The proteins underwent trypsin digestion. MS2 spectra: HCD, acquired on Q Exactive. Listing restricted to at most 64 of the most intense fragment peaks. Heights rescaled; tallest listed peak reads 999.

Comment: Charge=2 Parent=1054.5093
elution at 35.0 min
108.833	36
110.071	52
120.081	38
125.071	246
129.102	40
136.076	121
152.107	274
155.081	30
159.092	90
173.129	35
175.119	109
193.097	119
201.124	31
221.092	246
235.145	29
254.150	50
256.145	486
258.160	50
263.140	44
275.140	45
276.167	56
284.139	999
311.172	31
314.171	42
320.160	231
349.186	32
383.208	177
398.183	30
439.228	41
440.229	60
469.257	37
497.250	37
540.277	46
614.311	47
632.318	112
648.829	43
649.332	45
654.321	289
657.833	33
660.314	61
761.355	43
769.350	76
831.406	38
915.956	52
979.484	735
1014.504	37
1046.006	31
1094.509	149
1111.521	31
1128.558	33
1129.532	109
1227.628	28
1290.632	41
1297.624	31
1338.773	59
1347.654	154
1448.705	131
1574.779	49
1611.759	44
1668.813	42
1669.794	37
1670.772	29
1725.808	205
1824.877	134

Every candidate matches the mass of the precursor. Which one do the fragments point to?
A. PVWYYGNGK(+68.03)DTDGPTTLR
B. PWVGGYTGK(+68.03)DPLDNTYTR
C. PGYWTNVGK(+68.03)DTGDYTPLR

Final answer: B, PWVGGYTGK(+68.03)DPLDNTYTR. b and y ions matched in the spectrum: 3 for A, 23 for B and 3 for C.

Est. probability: 90%
Ion assignments:
175.119 y_1
276.167 y_2
439.228 y_3
540.277 y_4
654.321 y_5
769.350 y_6
979.484 y_8
1094.509 y_9
1290.632 y_10
1347.654 y_11
1448.705 y_12
1611.759 y_13
1725.808 y_15
1824.877 y_16
284.139 b_2
383.208 b_3
440.229 b_4
497.250 b_5
660.314 b_6
761.355 b_7
1014.504 b_9
1129.532 b_10
1669.794 b_15
1111.521 b_10-H2O
256.145 a_2
469.257 a_5
632.318 a_6
193.097 internal GY-CO
221.092 internal GY
254.150 internal GK(+68.03)
136.076 imm Y
159.092 imm W